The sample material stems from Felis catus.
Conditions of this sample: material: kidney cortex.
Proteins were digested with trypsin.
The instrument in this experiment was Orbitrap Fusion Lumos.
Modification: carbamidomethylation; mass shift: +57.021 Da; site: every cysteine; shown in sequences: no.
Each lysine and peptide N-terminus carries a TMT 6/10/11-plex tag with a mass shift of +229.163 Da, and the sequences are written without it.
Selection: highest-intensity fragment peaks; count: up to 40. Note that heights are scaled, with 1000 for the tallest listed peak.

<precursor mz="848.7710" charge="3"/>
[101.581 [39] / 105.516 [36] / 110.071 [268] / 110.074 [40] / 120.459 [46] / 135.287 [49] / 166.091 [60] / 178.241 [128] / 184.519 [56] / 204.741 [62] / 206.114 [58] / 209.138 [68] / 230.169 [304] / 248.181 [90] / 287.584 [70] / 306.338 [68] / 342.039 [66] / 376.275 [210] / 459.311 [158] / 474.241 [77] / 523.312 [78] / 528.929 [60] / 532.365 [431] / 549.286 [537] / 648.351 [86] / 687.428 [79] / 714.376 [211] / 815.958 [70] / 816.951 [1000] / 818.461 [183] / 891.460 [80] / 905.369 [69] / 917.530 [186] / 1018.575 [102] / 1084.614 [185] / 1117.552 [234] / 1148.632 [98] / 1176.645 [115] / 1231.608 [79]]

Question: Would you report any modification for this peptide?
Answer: Modified: yes (deamidation on N17).

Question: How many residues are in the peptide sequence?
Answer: Residues: 20.

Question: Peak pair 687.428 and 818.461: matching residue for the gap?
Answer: Gap of 131.033 observed, consistent with residue mass 131.040 for methionine (M).

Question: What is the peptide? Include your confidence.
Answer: {"STIGVMVTASHNPEEDN(deam)GVK": "confident"}

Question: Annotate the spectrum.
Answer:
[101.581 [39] ? / 105.516 [36] ? / 110.071 [268] Imm-H / 110.074 [40] ? / 120.459 [46] ? / 135.287 [49] ? / 166.091 [60] ? / 178.241 [128] ? / 184.519 [56] ? / 204.741 [62] ? / 206.114 [58] ? / 209.138 [68] ? / 230.169 [304] whole tag / 248.181 [90] ? / 287.584 [70] ? / 306.338 [68] ? / 342.039 [66] ? / 376.275 [210] y1 / 459.311 [158] ? / 474.241 [77] ? / 523.312 [78] ? / 528.929 [60] ? / 532.365 [431] y3 / 549.286 [537] ? / 648.351 [86] b11-18^2 / 687.428 [79] b5 / 714.376 [211] b12^2 / 815.958 [70] ? / 816.951 [1000] ? / 818.461 [183] b6 / 891.460 [80] y6 / 905.369 [69] ? / 917.530 [186] b7 / 1018.575 [102] b8 / 1084.614 [185] ? / 1117.552 [234] y8 / 1148.632 [98] ? / 1176.645 [115] b10 / 1231.608 [79] ?]